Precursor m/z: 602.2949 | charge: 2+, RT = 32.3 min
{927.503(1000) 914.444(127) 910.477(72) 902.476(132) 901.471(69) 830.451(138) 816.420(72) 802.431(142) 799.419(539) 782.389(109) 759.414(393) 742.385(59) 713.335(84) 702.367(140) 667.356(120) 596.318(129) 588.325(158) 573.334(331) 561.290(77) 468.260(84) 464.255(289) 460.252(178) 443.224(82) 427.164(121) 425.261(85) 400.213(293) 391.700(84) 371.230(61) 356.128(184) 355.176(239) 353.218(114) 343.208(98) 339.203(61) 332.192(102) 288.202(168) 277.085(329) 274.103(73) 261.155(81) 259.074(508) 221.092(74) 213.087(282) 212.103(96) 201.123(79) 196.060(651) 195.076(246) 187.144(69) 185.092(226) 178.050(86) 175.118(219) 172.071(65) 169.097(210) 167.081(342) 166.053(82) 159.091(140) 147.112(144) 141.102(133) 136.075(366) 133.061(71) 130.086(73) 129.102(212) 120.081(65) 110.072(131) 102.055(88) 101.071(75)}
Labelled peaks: y_1+ at 147.11, y_2+ at 261.16, y_3+ at 332.19, y_4+ at 460.25, y_5+ at 573.33, y_6+ at 759.41, y_7+ at 830.45, y_8+ at 927.50, y_8++ at 464.26, b_2+ at 277.09, y_1-H2O+ at 129.10, y_1-NH3+ at 130.09, y_4-NH3+ at 443.22, y_6-NH3+ at 742.39, y_8-NH3+ at 910.48, b_2-CH4SO+ at 213.09, b_2-H2O+ at 259.07, b_3-H2O+ at 356.13, b_4-H2O+ at 427.16, a_1+ at 102.06, internal PAW at 355.18, internal PAWL at 468.26, internal PAWLQ at 596.32, internal PAWLQA at 667.36, imm. Q at 101.07, imm. W at 159.09
Proposed peptide: EM(+15.99)PAWLQANK - very strong, 99%
Mods: oxidation on M2; Error: -0.1 ppm; Intensity explained: 48%; Backbone bonds with an ion: 8 of 9; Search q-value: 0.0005; Species: Mycobacterium tuberculosis; Neutral mass: 1202.575 Da; Residues the ladder does not order: E1-M2
Another precursor seems to contribute: YGPGM(+15.99)GQALDPNYHLR, 3+, precursor 602.28. Ions: y_1+ at 175.12, b_2+ at 221.09, y_2+ at 288.20, y_3+ at 425.26, y_4+ at 588.33, y_5+ at 702.37, y_6+ at 799.42, y_7+ at 914.44

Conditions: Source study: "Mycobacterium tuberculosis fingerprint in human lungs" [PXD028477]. The study covers Homo sapiens and Mycobacterium tuberculosis H37Rv. Sample details: material: exhaled breath condensate; extract: total protein, trypsin digest. Peptides were generated by digestion with trypsin. Acquired on Q Exactive HF-X.